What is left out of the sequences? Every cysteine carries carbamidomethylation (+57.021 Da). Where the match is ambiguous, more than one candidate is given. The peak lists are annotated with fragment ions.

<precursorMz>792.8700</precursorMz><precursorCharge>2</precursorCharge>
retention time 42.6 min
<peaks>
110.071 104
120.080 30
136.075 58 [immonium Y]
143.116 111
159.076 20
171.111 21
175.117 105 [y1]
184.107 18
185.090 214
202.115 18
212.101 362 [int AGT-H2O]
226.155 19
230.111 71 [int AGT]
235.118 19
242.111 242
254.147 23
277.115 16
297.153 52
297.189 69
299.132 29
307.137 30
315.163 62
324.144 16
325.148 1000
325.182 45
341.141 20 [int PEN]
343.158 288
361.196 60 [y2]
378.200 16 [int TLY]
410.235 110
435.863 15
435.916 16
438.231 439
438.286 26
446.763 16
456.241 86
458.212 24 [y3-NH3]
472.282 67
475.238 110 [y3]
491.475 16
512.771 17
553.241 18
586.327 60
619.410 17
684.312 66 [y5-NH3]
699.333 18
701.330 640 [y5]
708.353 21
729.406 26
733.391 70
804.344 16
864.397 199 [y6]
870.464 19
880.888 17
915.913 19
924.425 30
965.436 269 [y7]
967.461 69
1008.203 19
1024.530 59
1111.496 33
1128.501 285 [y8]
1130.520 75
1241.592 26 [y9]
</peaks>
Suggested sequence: (carb)-AAGTLYTYPENWR (confident)
Modifications: carbamylation on the N-terminus; Formula: C72H101N19O22; Theoretical neutral mass: 1583.7369 Da; Precursor mass error: -7.2 ppm; Bond coverage: 8 of 12

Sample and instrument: The sample was obtained from Homo sapiens. Proteolysis was carried out with trypsin. Fragmentation technique: HCD.